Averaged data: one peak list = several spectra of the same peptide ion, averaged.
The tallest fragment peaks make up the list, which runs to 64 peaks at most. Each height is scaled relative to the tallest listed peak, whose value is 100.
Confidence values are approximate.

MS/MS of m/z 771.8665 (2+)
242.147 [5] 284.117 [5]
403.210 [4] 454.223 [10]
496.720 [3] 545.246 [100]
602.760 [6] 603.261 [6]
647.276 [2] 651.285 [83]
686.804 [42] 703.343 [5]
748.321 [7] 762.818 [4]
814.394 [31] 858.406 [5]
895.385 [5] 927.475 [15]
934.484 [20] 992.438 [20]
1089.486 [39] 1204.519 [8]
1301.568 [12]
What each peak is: 403.210 = y3, 647.276 = y5, 748.321 = y6, 895.385 = y7, 992.438 = y8, 496.720 = y8++, 1089.486 = y9, 545.246 = y9++, 1204.519 = y10, 602.760 = y10++, 1301.568 = y11, 651.285 = y11++, 686.804 = y12++, 242.147 = b3, 454.223 = b5, 284.117 = int. APD, 603.261 = y10++ 13C
Interpretation: VAAPDPPFTEDMPR
Confidence: confident
Modified residues: none | Elemental formula: C68H103N17O22S | Calculated monoisotopic mass: 1541.7184 Da | Intensity explained: 82% | Cleavages seen: 9 of 13 | Residues the ladder does not order: V1-A2, E10-D11, M12-R14

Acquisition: Sample organism: Zea mays. The fragments were produced by CID.